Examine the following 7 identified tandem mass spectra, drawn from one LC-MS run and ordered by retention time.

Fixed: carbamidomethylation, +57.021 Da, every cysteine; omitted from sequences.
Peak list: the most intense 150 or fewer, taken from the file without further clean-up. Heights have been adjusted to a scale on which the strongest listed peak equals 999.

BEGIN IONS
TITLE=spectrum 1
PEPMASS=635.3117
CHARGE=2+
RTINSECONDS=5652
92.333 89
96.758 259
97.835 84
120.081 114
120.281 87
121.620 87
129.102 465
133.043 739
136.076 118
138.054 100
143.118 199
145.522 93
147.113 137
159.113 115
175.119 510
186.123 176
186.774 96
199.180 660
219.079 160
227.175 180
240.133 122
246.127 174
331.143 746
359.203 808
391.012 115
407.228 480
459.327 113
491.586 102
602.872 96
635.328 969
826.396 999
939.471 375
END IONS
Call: VACIGSWHPSR
Estimated confidence: 90%
Protein match: 60S ribosomal protein L3 (TRIADDRAFT_63703, B3RMI6)
Order taken from the database: V1-C3, G5-H8, P9-S10
Ion assignments: imm C(cam) 133.043, a2 143.118, y1 175.119, b3 331.143, y3 359.203, y7 826.396, y8 939.471

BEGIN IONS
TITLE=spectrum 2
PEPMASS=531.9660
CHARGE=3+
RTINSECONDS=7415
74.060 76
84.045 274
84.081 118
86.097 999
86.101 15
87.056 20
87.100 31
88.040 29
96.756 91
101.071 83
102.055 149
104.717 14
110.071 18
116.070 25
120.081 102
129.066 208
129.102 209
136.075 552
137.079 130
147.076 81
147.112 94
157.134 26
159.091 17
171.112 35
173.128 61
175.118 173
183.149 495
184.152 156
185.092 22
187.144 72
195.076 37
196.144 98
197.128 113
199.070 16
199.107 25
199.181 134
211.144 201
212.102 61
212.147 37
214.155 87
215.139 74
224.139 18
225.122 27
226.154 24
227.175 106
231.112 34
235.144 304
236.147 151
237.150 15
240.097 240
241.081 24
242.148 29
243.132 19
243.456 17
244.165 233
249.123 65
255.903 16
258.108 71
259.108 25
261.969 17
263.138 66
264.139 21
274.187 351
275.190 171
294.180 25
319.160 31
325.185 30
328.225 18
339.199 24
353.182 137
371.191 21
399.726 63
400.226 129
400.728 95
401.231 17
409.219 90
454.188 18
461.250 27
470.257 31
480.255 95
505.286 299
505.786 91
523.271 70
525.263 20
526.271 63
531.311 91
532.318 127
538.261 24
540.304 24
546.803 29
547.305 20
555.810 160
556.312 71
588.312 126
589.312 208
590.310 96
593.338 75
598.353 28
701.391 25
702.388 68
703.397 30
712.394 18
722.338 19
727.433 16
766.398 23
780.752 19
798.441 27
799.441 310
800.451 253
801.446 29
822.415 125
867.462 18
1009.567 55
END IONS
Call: EQLITPLSNKPEPK
Estimated confidence: 99%
Protein match: BOP1 N-terminal domain-containing protein (TRIADDRAFT_20780, B3RPK2)
Order taken from the database: E1-Q2, P6-S8, P11-E12
Ion assignments: y1^2+ 74.060, imm E-18 84.045, imm K-17 84.081, imm L/I 86.097, imm N 87.056, imm L/I isotope 87.100, imm Q 101.071, a1 102.055, y1-18 129.102, y1 147.112, y2-18 226.154, b2-18 240.097, b2-17 241.081, y2 244.165, b2 258.108, b2 isotope 259.108, int LIT 328.225, b3-18 353.182, b3 371.191, y4 470.257, y9^2+ 505.286, y9^2+ isotope 505.786, y10-18^2+ 546.803, y10-18^2+ isotope 547.305, y10^2+ 555.810, y10^2+ isotope 556.312, y5 598.353, y6 712.394, y9 1009.567

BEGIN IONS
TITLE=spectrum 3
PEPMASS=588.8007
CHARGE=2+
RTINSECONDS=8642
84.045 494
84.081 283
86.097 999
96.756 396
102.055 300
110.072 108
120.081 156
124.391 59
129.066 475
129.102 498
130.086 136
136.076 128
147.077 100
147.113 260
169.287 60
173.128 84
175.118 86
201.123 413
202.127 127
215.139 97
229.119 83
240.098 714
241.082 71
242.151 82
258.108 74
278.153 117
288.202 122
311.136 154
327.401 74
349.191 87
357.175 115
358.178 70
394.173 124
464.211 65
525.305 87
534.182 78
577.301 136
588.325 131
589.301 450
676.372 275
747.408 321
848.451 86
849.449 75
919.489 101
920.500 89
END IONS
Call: EQATAVIDAMK
Estimated confidence: 99%
Protein match: Stereocilin LRR domain-containing protein (TRIADDRAFT_63672, B3RPN8)
Order taken from the database: E1-Q2
Ion assignments: imm E-18 84.045, imm K-17 84.081, imm L/I 86.097, a1 102.055, y1-18 129.102, y1-17 130.086, y1 147.113, int ID-28 201.123, int ID-28 isotope 202.127, int ID 229.119, b2-18 240.098, b2-17 241.082, b2 258.108, y2 278.153, b3-18 311.136, y3 349.191, y4 464.211, y5 577.301, y6 676.372, y7 747.408, y8 848.451, y8 isotope 849.449, y9 919.489, y9 isotope 920.500

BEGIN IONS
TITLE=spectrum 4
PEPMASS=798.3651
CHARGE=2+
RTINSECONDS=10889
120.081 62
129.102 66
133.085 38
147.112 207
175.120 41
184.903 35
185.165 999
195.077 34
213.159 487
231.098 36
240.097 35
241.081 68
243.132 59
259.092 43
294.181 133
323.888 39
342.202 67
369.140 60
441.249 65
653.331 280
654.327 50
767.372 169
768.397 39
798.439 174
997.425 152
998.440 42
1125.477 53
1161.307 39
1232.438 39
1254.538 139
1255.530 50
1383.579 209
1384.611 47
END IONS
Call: VIEEQDDNPDFFK
Estimated confidence: 99%
Protein match: HP domain-containing protein (TRIADDRAFT_54421, B3RRZ6)
Order taken from the database: V1-I2, P9-D10
Ion assignments: imm F 120.081, y1-18 129.102, y1 147.112, a2 185.165, b2 213.159, int EE-28 231.098, int EE-18 241.081, int IE 243.132, int EE 259.092, y2 294.181, b3 342.202, y3 441.249, y5 653.331, y6 767.372, y8 997.425, y9 1125.477, y11 1383.579

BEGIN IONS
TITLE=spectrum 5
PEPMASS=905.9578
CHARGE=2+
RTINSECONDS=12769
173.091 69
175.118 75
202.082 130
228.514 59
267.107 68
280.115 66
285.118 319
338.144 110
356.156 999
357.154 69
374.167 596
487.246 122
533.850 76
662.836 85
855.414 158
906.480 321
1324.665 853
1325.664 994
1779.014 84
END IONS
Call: NSTAIPTGTIGFNYAQR
Estimated confidence: 90%
Protein match: Vesicle-fusing ATPase (TRIADDRAFT_22168, B3RRZ0)
Order taken from the database: N1-S2, T3-A4, P6-I10, G11-Q16
Ion assignments: int TA 173.091, y1 175.118, b2 202.082, b3-18 285.118, b4-18 356.156, b4 374.167, b5 487.246, y12^2+ 662.836, y7 855.414, y12 1324.665, y12 isotope 1325.664

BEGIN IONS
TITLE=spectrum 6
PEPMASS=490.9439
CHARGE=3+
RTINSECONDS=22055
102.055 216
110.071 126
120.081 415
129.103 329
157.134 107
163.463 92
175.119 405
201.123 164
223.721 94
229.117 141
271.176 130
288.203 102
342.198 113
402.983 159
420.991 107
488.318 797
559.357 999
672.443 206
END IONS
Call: LDIAEQELASLIR
Estimated confidence: 99%
Protein match: Tropomyosin (TRIADDRAFT_51860, B3RL32)
Order taken from the database: L1-D2, A4-E7, S10-L11
Ion assignments: imm E 102.055, y1 175.119, a2 201.123, b2 229.117, y2-17 271.176, y2 288.203, b3 342.198, y4 488.318, y5 559.357, y6 672.443

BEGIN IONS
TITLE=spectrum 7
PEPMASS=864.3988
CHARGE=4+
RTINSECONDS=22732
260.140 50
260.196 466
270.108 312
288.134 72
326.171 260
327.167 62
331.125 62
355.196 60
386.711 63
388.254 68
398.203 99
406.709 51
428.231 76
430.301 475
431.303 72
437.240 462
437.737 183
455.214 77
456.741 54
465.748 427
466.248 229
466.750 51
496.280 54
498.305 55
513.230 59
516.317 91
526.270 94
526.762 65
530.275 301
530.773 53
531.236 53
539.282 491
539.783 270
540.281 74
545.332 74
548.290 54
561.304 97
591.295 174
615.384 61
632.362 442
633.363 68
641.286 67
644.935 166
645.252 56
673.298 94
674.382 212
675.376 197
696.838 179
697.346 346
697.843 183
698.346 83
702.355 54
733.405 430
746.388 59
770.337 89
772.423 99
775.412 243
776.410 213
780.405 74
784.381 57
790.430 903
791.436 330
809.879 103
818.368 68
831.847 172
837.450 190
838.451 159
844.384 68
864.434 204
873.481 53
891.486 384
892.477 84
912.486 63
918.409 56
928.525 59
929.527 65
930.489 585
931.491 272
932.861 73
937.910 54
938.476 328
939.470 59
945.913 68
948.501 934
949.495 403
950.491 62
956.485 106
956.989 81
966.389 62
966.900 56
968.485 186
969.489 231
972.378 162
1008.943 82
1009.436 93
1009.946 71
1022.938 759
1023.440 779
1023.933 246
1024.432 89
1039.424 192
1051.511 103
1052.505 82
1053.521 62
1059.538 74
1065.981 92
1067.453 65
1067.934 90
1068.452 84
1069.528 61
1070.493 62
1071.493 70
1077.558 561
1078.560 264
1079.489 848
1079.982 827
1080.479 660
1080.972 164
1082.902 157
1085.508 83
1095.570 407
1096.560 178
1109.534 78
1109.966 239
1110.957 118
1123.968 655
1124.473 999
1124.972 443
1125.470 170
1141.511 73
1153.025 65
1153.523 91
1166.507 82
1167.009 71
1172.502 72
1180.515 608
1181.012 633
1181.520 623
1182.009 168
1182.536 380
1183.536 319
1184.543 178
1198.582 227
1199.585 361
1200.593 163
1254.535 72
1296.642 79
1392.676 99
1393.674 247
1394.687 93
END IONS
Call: SDPGDKQDEFTCAEFHPDGLIFGTGTSDGIIK
Estimated confidence: 90%
Protein match: Pre-mRNA-processing factor 19 (TRIADDRAFT_64168, B3S516)
Order taken from the database: S1-E9, F10-H16, P17-L20, G29-I30, I31-K32
Ion assignments: y2 260.196, int DPG 270.108, y8-18^2+ 386.711, int PGDK 398.203, y4 430.301, y4 isotope 431.303, y9-18^2+ 437.240, y10-18^2+ 465.748, y10-18^2+ isotope 466.248, y10-18^2+ 2nd isotope 466.750, int PDGLI 496.280, y11-18^2+ 539.282, y11-18^2+ isotope 539.783, y11-18^2+ 2nd isotope 540.281, y5 545.332, y11^2+ 548.290, y6 632.362, y6 isotope 633.363, int PGDKQD 641.286, y7 733.405, y8-18 772.423, y8 790.430, y8 isotope 791.436, y9-18 873.481, y9 891.486, y10-18 930.489, y10-18 isotope 931.491, b16^2+ 932.861, y10 948.501, b9 972.378, y11-18 1077.558, y11-18 isotope 1078.560, y11 1095.570, y21-17^2+ 1109.534, b20^2+ 1123.968, b20^2+ isotope 1124.473, b20^2+ 2nd isotope 1124.972, b20^2+ 3rd isotope 1125.470, b21^2+ 1180.515, b21^2+ isotope 1181.012, b21^2+ 2nd isotope 1181.520

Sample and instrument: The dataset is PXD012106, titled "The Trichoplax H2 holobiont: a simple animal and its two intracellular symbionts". organism=Trichoplax sp. H2. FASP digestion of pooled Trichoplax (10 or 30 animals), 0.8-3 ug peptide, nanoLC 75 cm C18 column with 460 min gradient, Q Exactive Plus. The sample: material: whole animals. Digestion was done with trypsin. Fragmentation used: HCD.